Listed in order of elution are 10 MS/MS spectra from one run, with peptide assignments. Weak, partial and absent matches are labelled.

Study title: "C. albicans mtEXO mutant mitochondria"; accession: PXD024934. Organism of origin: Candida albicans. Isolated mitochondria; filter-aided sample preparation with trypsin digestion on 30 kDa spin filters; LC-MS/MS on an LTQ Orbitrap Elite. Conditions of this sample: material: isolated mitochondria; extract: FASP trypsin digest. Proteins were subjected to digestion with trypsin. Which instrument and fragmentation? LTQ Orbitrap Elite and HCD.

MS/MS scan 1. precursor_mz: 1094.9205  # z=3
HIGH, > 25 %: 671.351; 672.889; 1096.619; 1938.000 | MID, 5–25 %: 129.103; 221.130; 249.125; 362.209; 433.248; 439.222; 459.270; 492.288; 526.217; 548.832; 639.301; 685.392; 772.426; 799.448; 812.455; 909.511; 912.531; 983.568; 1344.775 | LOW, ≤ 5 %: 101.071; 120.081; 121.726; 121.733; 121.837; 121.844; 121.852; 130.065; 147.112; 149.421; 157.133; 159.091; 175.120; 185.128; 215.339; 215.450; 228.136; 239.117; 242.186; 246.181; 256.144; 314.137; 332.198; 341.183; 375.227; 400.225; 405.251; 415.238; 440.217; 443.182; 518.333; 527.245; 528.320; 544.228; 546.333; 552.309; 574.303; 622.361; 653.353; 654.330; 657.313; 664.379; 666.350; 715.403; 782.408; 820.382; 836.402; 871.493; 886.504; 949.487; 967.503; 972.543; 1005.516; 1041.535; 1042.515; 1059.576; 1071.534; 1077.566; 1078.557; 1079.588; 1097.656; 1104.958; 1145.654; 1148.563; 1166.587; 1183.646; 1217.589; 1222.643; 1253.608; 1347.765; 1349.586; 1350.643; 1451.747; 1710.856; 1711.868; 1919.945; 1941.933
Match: no reliable match
Precursor neutral mass: 3281.740 Da

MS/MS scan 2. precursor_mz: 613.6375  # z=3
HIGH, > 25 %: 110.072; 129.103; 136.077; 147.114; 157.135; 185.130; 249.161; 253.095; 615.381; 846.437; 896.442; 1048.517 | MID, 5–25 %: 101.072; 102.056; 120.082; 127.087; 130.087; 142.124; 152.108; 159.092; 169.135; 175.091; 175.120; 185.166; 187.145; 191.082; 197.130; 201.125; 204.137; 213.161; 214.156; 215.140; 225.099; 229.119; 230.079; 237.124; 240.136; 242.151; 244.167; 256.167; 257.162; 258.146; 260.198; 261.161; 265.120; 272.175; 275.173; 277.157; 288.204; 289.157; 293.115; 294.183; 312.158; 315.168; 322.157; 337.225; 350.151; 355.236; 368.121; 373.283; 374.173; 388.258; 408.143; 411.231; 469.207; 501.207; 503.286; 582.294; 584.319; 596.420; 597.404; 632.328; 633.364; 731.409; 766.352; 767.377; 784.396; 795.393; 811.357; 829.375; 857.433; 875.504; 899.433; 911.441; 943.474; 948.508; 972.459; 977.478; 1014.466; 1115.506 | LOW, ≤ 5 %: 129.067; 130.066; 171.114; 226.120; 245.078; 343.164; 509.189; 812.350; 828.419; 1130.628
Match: unassigned
Precursor neutral mass: 1837.891 Da

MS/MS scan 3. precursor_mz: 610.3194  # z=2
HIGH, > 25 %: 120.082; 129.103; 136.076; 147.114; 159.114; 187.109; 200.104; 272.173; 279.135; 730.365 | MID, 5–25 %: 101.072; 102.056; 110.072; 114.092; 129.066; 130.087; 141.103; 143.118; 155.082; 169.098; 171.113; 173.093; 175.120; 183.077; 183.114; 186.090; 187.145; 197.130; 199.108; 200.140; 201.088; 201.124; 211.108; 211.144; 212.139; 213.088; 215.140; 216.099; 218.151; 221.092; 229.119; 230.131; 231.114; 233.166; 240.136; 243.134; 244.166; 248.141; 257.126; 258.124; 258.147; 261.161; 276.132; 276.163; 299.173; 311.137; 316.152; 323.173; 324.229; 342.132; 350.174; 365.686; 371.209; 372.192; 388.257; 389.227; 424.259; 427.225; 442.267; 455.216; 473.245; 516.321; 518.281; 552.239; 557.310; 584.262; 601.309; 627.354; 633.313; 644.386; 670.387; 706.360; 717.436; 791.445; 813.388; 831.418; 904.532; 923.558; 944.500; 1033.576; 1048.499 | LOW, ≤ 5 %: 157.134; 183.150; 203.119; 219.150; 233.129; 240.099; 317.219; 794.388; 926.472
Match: QFLTPDEIEK (0.95)
Mods: none
Mass error: +9.0 ppm
Protein match: Type 2C protein phosphatase (PTC6, Q59MW1)
Location: 320-329
Species: Candida albicans
Precursor neutral mass: 1218.624 Da
Identified fragments: 120.082 -> Imm-F; 129.103 -> y1-18; 730.365 -> y6; 147.114 -> y1; 102.056 -> Imm-E; 248.141 -> a2; 130.087 -> y1-17; 342.132 -> PDE internal; 101.072 -> a1; 258.124 -> b2-18; 831.418 -> y7; 276.132 -> b2; 258.147 -> y2-18; 601.309 -> prec-18^2; 944.500 -> y8; 813.388 -> b7-18; 365.686 -> y6^2; 473.245 -> b4-17; 372.192 -> b3-17; 455.216 -> PDEI internal; 518.281 -> y4; 371.209 -> b3-18; 633.313 -> y5; 584.262 -> PDEIE internal; 926.472 -> b8-18

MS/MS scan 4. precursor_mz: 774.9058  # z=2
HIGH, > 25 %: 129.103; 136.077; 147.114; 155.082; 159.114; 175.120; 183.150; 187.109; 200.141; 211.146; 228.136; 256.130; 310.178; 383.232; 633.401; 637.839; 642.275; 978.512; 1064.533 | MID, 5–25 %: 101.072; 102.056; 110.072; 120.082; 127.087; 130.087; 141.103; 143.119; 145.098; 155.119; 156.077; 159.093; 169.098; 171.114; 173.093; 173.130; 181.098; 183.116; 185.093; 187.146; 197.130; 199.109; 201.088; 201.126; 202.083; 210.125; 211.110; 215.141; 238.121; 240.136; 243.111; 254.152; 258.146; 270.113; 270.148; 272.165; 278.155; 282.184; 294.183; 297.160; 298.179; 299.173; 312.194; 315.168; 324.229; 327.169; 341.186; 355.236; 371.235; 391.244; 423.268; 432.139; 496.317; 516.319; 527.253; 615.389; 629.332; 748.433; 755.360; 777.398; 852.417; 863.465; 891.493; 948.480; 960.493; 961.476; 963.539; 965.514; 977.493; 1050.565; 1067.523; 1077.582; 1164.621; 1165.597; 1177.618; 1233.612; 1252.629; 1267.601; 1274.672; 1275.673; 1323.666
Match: no peptide assigned
Precursor neutral mass: 1547.797 Da

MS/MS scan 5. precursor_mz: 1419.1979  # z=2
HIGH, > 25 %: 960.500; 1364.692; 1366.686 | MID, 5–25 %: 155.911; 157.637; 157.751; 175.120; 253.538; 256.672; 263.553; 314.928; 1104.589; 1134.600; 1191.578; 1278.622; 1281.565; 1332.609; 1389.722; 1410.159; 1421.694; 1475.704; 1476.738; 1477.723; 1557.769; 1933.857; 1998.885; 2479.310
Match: unknown
Precursor neutral mass: 2836.381 Da

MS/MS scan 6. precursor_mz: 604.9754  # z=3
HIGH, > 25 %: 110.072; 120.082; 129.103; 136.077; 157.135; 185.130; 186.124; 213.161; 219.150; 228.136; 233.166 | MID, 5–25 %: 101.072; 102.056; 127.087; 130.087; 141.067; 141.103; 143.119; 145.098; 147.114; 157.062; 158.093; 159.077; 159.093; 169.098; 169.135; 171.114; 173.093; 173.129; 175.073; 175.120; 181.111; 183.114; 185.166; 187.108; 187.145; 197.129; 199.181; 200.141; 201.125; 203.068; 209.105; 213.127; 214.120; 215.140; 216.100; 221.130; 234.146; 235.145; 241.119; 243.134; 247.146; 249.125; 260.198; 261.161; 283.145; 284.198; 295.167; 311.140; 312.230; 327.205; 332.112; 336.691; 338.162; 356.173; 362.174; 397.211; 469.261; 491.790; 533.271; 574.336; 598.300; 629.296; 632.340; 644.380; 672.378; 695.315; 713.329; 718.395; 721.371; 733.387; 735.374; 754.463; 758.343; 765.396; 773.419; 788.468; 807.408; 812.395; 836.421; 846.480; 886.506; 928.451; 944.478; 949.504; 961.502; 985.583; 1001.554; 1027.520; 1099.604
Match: HAFLEDVNQTFNHIK (0.95)
Mods: none
Mass error: +4.9 ppm
Protein match: Hsp90 co-chaperone Cdc37 (CDC37, Q8X1E6)
Location: 354-368
Species: Candida albicans
Precursor neutral mass: 1811.904 Da
Identified fragments: 120.082 -> Imm-F; 110.072 -> Imm-H; 129.103 -> y1-18; 147.114 -> y1; 713.329 -> b6; 209.105 -> b2; 130.087 -> y1-17; 102.056 -> Imm-E; 101.072 -> Imm-Q; 260.198 -> y2; 181.111 -> a2; 469.261 -> b4; 338.162 -> b3-18; 356.173 -> b3; 598.300 -> b5; 812.395 -> b7; 695.315 -> b6-18

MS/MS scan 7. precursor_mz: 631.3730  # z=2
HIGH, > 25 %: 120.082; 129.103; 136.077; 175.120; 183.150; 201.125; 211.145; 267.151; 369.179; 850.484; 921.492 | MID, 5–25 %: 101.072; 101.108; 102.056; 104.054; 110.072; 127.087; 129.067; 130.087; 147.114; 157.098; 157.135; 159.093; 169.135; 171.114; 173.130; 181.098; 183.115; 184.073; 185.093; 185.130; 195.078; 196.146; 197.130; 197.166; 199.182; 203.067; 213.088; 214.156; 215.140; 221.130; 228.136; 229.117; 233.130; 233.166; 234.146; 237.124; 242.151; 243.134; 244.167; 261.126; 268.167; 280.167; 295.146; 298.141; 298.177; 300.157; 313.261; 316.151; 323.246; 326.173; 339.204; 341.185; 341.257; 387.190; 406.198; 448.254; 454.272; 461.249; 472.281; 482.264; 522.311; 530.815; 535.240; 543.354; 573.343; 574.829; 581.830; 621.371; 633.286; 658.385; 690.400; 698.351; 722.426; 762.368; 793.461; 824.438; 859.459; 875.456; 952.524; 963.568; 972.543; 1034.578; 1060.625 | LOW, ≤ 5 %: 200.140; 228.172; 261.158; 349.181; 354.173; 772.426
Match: LSPIGATVYLAR as its M+1 isotope (0.90)
Mods: none
Precursor neutral mass: 1260.731 Da (M+1 peak)
Identified fragments: 850.484 -> y8; 136.077 -> Imm-Y; 201.125 -> b2; 175.120 -> y1; 963.568 -> y9; 173.130 -> a2; 722.426 -> y6; 530.815 -> y10^2; 1060.625 -> y10; 793.461 -> y7; 621.371 -> y5; 522.311 -> y4; 268.167 -> PIG internal; 280.167 -> b3-18; 339.204 -> PIGA internal; 183.115 -> b2-18; 242.151 -> IGA internal; 298.177 -> b3

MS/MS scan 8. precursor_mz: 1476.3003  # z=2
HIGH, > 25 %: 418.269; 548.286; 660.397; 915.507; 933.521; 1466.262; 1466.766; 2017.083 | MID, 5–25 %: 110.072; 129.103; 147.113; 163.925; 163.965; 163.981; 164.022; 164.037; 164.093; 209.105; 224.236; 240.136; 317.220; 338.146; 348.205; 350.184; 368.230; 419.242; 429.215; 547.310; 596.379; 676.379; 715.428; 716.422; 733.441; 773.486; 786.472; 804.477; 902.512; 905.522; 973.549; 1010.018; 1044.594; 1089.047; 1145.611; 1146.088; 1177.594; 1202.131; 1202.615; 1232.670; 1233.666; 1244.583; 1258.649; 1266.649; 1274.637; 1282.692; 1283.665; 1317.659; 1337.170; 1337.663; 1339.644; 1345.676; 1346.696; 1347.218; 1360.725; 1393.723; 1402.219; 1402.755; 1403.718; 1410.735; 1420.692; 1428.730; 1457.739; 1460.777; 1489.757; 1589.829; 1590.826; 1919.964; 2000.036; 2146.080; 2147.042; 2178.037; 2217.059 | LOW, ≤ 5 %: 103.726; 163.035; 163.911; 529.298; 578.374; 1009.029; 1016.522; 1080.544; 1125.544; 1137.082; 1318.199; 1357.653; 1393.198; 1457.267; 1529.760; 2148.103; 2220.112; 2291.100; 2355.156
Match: unassigned
Precursor neutral mass: 2950.586 Da

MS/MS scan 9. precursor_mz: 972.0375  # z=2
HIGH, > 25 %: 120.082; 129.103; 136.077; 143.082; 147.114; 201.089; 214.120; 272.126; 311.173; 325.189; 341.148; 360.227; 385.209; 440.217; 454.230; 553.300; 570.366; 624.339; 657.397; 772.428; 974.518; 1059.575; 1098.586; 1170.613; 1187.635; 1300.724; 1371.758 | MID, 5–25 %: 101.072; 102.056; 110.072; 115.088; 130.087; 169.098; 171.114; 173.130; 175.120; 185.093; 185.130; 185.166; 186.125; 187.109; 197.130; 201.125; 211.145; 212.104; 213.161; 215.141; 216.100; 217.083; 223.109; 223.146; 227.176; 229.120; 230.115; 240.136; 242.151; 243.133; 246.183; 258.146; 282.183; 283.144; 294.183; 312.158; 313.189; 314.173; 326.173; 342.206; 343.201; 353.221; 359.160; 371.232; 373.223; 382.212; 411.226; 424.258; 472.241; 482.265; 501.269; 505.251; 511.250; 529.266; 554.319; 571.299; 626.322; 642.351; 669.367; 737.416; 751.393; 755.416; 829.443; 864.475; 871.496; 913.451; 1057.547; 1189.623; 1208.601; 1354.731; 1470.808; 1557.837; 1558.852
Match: no confident match
Precursor neutral mass: 1942.060 Da

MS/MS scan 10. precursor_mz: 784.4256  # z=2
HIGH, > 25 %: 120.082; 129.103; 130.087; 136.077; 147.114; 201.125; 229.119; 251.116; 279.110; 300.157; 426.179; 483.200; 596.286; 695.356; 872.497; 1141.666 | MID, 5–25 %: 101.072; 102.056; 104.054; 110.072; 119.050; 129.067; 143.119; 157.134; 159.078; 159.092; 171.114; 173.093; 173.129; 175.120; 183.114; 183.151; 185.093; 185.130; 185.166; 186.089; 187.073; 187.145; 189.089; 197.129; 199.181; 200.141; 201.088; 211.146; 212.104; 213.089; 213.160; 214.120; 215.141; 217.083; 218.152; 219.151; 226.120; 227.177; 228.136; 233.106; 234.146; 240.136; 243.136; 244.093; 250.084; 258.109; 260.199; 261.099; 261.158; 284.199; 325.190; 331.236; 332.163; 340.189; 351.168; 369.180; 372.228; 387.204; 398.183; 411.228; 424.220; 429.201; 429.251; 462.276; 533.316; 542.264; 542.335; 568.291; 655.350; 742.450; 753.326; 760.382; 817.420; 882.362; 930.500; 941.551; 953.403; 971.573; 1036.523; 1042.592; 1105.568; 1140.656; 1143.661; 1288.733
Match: none found
Precursor neutral mass: 1566.837 Da